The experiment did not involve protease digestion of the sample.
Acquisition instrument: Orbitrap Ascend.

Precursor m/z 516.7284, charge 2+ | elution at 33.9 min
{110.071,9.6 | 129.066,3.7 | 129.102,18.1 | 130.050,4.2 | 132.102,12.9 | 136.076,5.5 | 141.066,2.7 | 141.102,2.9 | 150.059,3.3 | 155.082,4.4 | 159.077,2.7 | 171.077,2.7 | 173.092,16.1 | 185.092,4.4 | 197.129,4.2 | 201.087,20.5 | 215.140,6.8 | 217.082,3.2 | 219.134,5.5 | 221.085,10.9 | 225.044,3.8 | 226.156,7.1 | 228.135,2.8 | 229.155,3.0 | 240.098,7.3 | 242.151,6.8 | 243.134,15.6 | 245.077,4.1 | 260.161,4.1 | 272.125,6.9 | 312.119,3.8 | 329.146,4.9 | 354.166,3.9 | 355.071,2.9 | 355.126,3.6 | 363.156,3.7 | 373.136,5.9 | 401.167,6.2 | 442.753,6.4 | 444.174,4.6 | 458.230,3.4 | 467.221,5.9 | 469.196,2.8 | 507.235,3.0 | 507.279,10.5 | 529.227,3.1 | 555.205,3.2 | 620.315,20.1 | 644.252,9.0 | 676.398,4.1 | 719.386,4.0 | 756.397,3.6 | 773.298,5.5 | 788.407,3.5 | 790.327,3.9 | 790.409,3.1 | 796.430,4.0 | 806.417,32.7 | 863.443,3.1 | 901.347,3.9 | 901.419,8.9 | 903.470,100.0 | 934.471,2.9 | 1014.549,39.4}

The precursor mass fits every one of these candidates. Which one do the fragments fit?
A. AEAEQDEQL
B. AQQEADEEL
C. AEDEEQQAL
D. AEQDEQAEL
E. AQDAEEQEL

Final answer: A, AEAEQDEQL.

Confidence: 0.99
Assigned peaks: 132.102 -> y1; 173.092 -> a2; 201.087 -> b2; 242.151 -> y2-H2O; 243.134 -> y2-NH3; 260.161 -> y2; 272.125 -> b3; 401.167 -> b4; 529.227 -> b5; 644.252 -> b6; 773.298 -> b7; 901.347 -> b8